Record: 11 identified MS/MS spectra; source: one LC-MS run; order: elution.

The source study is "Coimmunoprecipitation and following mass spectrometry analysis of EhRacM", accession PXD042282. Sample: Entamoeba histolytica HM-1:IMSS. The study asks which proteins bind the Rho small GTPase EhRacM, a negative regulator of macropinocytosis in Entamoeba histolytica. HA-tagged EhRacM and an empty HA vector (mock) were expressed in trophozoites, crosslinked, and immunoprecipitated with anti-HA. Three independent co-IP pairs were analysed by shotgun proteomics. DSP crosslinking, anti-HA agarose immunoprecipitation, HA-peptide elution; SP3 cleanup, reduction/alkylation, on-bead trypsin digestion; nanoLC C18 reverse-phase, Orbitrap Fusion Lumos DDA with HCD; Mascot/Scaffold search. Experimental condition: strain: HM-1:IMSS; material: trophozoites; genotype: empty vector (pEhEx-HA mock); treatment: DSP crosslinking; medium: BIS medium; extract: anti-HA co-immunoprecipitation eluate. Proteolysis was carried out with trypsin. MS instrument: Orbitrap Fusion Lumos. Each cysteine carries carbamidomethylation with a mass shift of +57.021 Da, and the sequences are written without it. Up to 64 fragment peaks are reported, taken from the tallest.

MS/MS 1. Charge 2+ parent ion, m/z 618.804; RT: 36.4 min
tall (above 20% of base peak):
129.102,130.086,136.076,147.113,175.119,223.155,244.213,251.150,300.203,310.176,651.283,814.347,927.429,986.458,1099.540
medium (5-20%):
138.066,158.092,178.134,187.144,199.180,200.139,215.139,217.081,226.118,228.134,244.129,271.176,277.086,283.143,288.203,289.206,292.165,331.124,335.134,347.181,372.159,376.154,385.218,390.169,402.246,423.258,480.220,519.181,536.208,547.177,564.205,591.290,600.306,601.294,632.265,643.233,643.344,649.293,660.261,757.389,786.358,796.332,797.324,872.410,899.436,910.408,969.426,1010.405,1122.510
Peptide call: HLNDNGYIYK
P(correct): 0.99
Interpreted peaks:
m/z 129.10: y1-H2O
m/z 130.09: y1-NH3
m/z 136.08: Imm-Y
m/z 147.11: y1
m/z 200.14: LN-CO internal
m/z 223.16: a2
m/z 228.13: LN internal
m/z 251.15: b2
m/z 292.17: y2-H2O
m/z 310.18: y2
m/z 335.13: NGY internal
m/z 347.18: b3-H2O
m/z 423.26: y3
m/z 480.22: b4
m/z 643.34: y5
m/z 651.28: b6
m/z 757.39: y6
m/z 796.33: b7-H2O
m/z 797.32: b7-NH3
m/z 814.35: b7
m/z 872.41: y7
m/z 899.44: a8
m/z 910.41: b8-NH3
m/z 927.43: b8
m/z 969.43: y8-NH3
m/z 986.46: y8
m/z 1099.54: y9

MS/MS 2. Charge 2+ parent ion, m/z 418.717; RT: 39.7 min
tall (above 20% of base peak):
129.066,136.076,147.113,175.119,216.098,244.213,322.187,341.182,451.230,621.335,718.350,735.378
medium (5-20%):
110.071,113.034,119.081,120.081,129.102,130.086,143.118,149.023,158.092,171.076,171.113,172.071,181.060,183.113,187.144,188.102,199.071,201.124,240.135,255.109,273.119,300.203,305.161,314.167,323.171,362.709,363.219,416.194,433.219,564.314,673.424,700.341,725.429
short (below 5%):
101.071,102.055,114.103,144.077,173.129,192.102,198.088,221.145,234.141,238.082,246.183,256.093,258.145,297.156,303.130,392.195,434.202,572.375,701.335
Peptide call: TNGIEFR
P(correct): 0.99
Interpreted peaks:
m/z 102.06: Imm-E
m/z 120.08: Imm-F
m/z 143.12: GI-CO internal
m/z 144.08: NG-CO internal
m/z 158.09: y1-NH3
m/z 171.11: GI internal
m/z 172.07: NG internal
m/z 175.12: y1
m/z 188.10: a2
m/z 198.09: b2-H2O
m/z 199.07: b2-NH3
m/z 216.10: b2
m/z 255.11: b3-H2O
m/z 256.09: b3-NH3
m/z 273.12: b3
m/z 305.16: y2-NH3
m/z 322.19: y2
m/z 433.22: y3-H2O
m/z 434.20: y3-NH3
m/z 451.23: y3
m/z 564.31: y4
m/z 621.34: y5
m/z 718.35: y6-NH3
m/z 735.38: y6

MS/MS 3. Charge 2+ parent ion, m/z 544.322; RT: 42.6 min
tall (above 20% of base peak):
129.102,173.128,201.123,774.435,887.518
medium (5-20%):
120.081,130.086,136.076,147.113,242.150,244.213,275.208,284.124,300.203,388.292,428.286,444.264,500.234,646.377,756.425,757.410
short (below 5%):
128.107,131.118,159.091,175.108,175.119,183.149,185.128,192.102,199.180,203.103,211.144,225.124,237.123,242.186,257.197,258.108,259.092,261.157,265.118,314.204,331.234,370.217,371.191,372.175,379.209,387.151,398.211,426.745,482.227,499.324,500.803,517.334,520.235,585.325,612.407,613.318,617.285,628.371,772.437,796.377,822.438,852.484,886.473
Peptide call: SILQEELKK
P(correct): 0.99
Interpreted peaks:
m/z 129.10: y1-H2O
m/z 130.09: y1-NH3
m/z 147.11: y1
m/z 173.13: a2
m/z 201.12: b2
m/z 242.15: LQ internal
m/z 242.19: LK internal
m/z 257.20: y2-H2O
m/z 258.11: QE internal
m/z 259.09: EE internal
m/z 275.21: y2
m/z 314.20: b3
m/z 371.19: LQE internal
m/z 372.18: EEL internal
m/z 379.21: y6-NH3++
m/z 387.15: QEE internal
m/z 388.29: y3
m/z 444.26: y7++
m/z 499.32: y4-H2O
m/z 500.23: LQEE internal
m/z 500.80: y8++
m/z 517.33: y4
m/z 628.37: y5-H2O
m/z 646.38: y5
m/z 756.43: y6-H2O
m/z 757.41: y6-NH3
m/z 774.44: y6
m/z 887.52: y7

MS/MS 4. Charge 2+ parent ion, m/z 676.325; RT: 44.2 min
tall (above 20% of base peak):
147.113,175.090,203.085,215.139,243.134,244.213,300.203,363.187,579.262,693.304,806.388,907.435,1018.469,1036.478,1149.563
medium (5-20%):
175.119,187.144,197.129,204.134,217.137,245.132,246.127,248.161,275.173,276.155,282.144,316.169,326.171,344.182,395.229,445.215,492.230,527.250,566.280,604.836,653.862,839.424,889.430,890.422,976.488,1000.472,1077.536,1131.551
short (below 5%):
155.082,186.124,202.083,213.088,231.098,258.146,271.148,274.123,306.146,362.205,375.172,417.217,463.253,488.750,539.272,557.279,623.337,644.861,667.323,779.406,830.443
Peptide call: AMLETINSESEK
P(correct): 0.99
Interpreted peaks:
m/z 147.11: y1
m/z 175.09: a2
m/z 187.14: TI-CO internal
m/z 197.13: TI-H2O internal
m/z 202.08: NS internal
m/z 203.09: b2
m/z 213.09: ET-H2O internal
m/z 215.14: TI internal
m/z 217.14: ML-CO internal
m/z 231.10: ET internal
m/z 243.13: LE internal
m/z 245.13: ML internal
m/z 258.15: y2-H2O
m/z 276.16: y2
m/z 316.17: b3
m/z 326.17: LET-H2O internal
m/z 344.18: LET internal
m/z 363.19: y3
m/z 417.22: a4
m/z 445.22: b4
m/z 492.23: y4
m/z 566.28: y10-H2O++
m/z 579.26: y5
m/z 667.32: p-H2O++
m/z 693.30: y6
m/z 806.39: y7
m/z 889.43: y8-H2O
m/z 907.44: y8
m/z 1018.47: y9-H2O
m/z 1036.48: y9
m/z 1131.55: y10-H2O
m/z 1149.56: y10

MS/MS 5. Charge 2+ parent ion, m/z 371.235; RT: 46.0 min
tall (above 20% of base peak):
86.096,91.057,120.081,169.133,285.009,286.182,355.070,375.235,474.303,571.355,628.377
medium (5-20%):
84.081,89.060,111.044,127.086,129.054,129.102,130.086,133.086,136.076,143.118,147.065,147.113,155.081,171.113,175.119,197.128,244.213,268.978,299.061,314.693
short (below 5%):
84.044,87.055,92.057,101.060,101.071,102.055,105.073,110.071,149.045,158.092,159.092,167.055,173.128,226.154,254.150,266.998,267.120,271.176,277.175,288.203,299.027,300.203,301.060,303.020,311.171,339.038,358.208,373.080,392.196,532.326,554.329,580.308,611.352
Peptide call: LGPVSLR
P(correct): 0.99
Interpreted peaks:
m/z 86.10: Imm-L/I
m/z 127.09: GP-CO internal
m/z 143.12: a2
m/z 155.08: GP internal
m/z 158.09: y1-NH3
m/z 169.13: PV-CO internal
m/z 171.11: b2
m/z 175.12: y1
m/z 197.13: PV internal
m/z 254.15: GPV internal
m/z 271.18: y2-NH3
m/z 277.18: y5-H2O++
m/z 286.18: y5++
m/z 288.20: y2
m/z 314.69: y6++
m/z 358.21: y3-NH3
m/z 375.24: y3
m/z 474.30: y4
m/z 554.33: y5-NH3
m/z 571.36: y5
m/z 611.35: y6-NH3
m/z 628.38: y6

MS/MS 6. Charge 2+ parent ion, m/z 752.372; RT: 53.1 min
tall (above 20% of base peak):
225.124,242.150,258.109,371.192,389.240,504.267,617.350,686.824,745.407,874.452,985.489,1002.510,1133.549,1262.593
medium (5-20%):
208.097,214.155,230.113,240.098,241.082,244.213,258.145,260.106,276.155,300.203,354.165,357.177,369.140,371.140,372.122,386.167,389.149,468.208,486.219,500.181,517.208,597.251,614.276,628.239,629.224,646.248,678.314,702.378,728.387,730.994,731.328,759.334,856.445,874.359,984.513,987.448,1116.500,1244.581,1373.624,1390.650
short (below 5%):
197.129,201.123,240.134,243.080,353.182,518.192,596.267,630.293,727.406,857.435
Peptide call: IQEMQEQLDLEK
P(correct): 0.99
Interpreted peaks:
m/z 214.16: a2
m/z 225.12: b2-NH3
m/z 230.11: QE-CO internal
m/z 240.10: QE-H2O internal
m/z 242.15: b2
m/z 258.11: QE internal
m/z 258.15: y2-H2O
m/z 260.11: MQ internal
m/z 276.16: y2
m/z 353.18: b3-H2O
m/z 354.17: b3-NH3
m/z 357.18: QLD internal
m/z 371.14: QEM-H2O internal
m/z 371.19: b3
m/z 386.17: QEQ internal
m/z 389.15: QEM internal
m/z 389.24: y3
m/z 486.22: EQLD internal
m/z 504.27: y4
m/z 517.21: QEMQ internal
m/z 518.19: EMQE internal
m/z 617.35: y5
m/z 630.29: b5
m/z 686.82: y11-H2O++
m/z 727.41: y6-H2O
m/z 728.39: y6-NH3
m/z 745.41: y6
m/z 759.33: b6
m/z 856.45: y7-H2O
m/z 874.45: y7
m/z 985.49: y8-NH3
m/z 1002.51: y8
m/z 1133.55: y9
m/z 1244.58: y10-H2O
m/z 1262.59: y10
m/z 1373.62: y11-NH3
m/z 1390.65: y11

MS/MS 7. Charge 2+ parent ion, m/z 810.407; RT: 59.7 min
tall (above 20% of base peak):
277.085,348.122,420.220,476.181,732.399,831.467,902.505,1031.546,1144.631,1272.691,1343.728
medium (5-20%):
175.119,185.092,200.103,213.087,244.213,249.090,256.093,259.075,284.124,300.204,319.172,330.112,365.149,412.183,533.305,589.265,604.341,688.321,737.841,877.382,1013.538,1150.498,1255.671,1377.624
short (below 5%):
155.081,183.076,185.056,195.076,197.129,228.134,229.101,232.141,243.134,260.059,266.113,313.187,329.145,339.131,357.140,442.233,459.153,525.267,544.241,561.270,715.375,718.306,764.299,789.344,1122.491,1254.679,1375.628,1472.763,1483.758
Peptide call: M(ox)EAQIEAVQAITSGR
P(correct): 0.99
Interpreted peaks:
m/z 175.12: y1
m/z 200.10: AQ internal
m/z 213.09: b2-CH4SO
m/z 228.13: VQ internal
m/z 232.14: y2
m/z 243.13: IE internal
m/z 249.09: a2
m/z 259.08: b2-H2O
m/z 277.09: b2
m/z 284.12: b3-CH4SO
m/z 313.19: AQI internal
m/z 319.17: y3
m/z 329.15: EAQ internal
m/z 330.11: b3-H2O
m/z 348.12: b3
m/z 412.18: b4-CH4SO
m/z 420.22: y4
m/z 442.23: EAQI internal
m/z 459.15: b4-NH3
m/z 476.18: b4
m/z 525.27: b5-CH4SO
m/z 533.31: y5
m/z 561.27: a5
m/z 589.27: b5
m/z 604.34: y6
m/z 715.38: y7-NH3
m/z 718.31: b6
m/z 732.40: y7
m/z 789.34: b7
m/z 831.47: y8
m/z 902.51: y9
m/z 1013.54: y10-H2O
m/z 1031.55: y10
m/z 1144.63: y11
m/z 1254.68: y12-H2O
m/z 1255.67: y12-NH3
m/z 1272.69: y12
m/z 1343.73: y13
m/z 1472.76: y14

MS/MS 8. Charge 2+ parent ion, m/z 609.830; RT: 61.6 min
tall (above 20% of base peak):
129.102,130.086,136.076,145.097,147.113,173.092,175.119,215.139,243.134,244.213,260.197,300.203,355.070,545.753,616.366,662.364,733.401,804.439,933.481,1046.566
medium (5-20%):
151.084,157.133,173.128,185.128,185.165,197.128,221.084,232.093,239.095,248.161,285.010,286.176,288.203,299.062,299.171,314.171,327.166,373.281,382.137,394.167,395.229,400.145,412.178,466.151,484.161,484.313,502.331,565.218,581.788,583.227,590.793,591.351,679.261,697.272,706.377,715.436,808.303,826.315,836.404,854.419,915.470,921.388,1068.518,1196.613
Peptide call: TAIEAACTLLR
P(correct): 0.99
Interpreted peaks:
m/z 145.10: a2
m/z 173.09: b2
m/z 175.12: y1
m/z 286.18: b3
m/z 288.20: y2
m/z 314.17: AIE internal
m/z 502.33: y4
m/z 662.36: y5
m/z 733.40: y6
m/z 804.44: y7
m/z 915.47: y8-H2O
m/z 933.48: y8
m/z 1046.57: y9

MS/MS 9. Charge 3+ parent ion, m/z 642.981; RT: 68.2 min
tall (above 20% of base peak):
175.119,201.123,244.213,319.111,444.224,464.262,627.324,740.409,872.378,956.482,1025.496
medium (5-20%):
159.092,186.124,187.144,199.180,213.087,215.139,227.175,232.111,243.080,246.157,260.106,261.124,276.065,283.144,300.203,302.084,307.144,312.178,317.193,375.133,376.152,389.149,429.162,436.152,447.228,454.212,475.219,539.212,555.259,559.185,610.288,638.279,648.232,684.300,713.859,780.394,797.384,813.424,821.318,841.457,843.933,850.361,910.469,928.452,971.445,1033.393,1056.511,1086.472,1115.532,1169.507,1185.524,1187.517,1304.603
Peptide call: KWEPTDDVDTLYFAAR
P(correct): 0.99
Interpreted peaks:
m/z 159.09: Imm-W
m/z 175.12: y1
m/z 246.16: y2
m/z 317.19: y3
m/z 429.16: PTDD internal
m/z 444.22: b3
m/z 464.26: y4
m/z 627.32: y5
m/z 740.41: y6
m/z 841.46: y7
m/z 872.38: b7
m/z 956.48: y8
m/z 971.45: b8
m/z 1086.47: b9
m/z 1169.51: b10-H2O
m/z 1187.52: b10

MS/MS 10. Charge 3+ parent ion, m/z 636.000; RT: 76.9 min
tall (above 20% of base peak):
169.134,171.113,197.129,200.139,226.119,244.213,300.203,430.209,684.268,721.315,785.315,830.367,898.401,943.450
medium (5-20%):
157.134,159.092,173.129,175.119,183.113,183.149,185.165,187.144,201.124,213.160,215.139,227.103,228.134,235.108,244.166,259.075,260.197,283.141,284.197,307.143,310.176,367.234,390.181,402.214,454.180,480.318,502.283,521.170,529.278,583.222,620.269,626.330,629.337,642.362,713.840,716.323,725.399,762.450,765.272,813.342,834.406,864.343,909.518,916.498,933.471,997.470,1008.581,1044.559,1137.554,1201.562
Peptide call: IGLPVPQGFVITTEM(ox)CK
P(correct): 0.99
Interpreted peaks:
m/z 171.11: b2
m/z 283.14: PQG internal
m/z 284.20: b3
m/z 307.14: y2
m/z 367.23: GLPV internal
m/z 390.18: y3-CH4SO
m/z 430.21: PQGF internal
m/z 454.18: y3
m/z 480.32: b5
m/z 529.28: PQGFV internal
m/z 583.22: y4
m/z 620.27: y5-CH4SO
m/z 626.33: PVPQGF internal
m/z 642.36: PQGFVI internal
m/z 684.27: y5
m/z 713.84: y12++
m/z 721.32: y6-CH4SO
m/z 762.45: b8
m/z 785.32: y6
m/z 834.41: y7-CH4SO
m/z 898.40: y7
m/z 909.52: b9
m/z 933.47: y8-CH4SO
m/z 997.47: y8
m/z 1008.58: b10
m/z 1137.55: y10-CH4SO
m/z 1201.56: y10

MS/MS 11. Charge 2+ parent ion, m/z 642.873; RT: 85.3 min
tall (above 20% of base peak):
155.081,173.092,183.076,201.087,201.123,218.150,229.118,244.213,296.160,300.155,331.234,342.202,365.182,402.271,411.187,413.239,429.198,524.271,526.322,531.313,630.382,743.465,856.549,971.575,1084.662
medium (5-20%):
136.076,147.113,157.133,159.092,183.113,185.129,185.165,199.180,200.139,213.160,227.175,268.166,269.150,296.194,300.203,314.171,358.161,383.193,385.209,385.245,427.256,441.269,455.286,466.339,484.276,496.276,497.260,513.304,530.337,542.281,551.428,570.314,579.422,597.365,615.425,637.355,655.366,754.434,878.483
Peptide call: EALDLLVEAIAK
P(correct): 0.99
Interpreted peaks:
m/z 147.11: y1
m/z 157.13: AL-CO internal
m/z 173.09: a2
m/z 183.08: b2-H2O
m/z 185.13: AL internal
m/z 185.17: LV-CO internal
m/z 199.18: LL-CO internal
m/z 200.14: y2-H2O
m/z 201.09: b2
m/z 201.12: y2-NH3
m/z 213.16: LV internal
m/z 218.15: y2
m/z 227.18: LL internal
m/z 229.12: LD internal
m/z 296.16: b3-H2O
m/z 300.16: ALD internal
m/z 314.17: b3
m/z 331.23: y3
m/z 342.20: LDL internal
m/z 385.21: EAIA internal
m/z 385.25: y4-NH3
m/z 402.27: y4
m/z 411.19: b4-H2O
m/z 413.24: ALDL internal
m/z 429.20: b4
m/z 441.27: DLLV internal
m/z 455.29: LDLL internal
m/z 513.30: y5-H2O
m/z 524.27: b5-H2O
m/z 531.31: y5
m/z 542.28: b5
m/z 630.38: y6
m/z 637.36: b6-H2O
m/z 655.37: b6
m/z 743.47: y7
m/z 754.43: b7
m/z 856.55: y8
m/z 971.58: y9
m/z 1084.66: y10